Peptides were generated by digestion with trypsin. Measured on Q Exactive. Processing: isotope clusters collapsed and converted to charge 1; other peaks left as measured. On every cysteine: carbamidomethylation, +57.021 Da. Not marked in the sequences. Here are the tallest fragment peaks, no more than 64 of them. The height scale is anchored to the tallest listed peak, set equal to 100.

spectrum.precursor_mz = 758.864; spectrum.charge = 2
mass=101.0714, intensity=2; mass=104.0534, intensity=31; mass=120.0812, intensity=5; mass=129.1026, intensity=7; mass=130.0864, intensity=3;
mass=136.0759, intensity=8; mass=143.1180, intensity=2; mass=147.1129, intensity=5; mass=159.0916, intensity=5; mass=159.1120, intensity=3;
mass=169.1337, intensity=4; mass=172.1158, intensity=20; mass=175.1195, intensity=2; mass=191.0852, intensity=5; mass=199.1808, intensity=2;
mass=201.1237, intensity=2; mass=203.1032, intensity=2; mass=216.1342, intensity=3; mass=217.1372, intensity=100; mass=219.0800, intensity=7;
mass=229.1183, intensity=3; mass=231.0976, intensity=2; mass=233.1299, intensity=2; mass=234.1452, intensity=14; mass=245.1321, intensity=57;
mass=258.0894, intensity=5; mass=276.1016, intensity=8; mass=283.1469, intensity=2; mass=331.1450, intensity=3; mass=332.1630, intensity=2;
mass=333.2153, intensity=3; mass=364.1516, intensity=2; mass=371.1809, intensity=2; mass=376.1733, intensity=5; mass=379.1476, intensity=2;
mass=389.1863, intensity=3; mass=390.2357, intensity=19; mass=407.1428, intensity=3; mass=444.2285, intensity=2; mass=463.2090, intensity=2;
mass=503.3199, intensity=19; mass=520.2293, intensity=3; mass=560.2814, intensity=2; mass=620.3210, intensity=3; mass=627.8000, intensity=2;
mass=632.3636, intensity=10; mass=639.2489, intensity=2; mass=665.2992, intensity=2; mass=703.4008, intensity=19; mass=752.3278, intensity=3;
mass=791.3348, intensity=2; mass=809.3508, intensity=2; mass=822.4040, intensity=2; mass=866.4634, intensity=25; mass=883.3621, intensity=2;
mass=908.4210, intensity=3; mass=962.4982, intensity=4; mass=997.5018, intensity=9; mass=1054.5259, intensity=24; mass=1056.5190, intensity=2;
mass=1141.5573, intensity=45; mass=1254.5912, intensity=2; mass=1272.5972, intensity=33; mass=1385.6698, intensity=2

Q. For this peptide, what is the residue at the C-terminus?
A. K (lysine).

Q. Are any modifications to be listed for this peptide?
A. No, nothing to report.

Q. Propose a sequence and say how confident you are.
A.
* MLMSGMYAELGVSK - 0.99

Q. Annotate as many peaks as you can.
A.
a2: 217.1372
b2: 245.1321
y11: 1141.5573
y12: 1272.5972
imm(M): 104.0534
y8: 866.4634
y10: 1054.5259
y5: 503.3199
y7: 703.4008
y4: 390.2357
y2: 234.1452
y6: 632.3636
y9: 997.5018
internal-MSG: 276.1016
imm(Y): 136.0759
internal-MS: 219.0800
y1-H2O: 129.1026
y1: 147.1129
internal-MS-CO: 191.0852
b3: 376.1733
internal-MSG-H2O: 258.0894
internal-LMSG: 389.1863
y3: 333.2153
y2-H2O: 216.1342
y1-NH3: 130.0864
b5: 520.2293
internal-MSGM: 407.1428
internal-LMS: 332.1630
internal-YAE: 364.1516
y12-H2O: 1254.5912
b4: 463.2090
y12-H2O 2+: 627.8000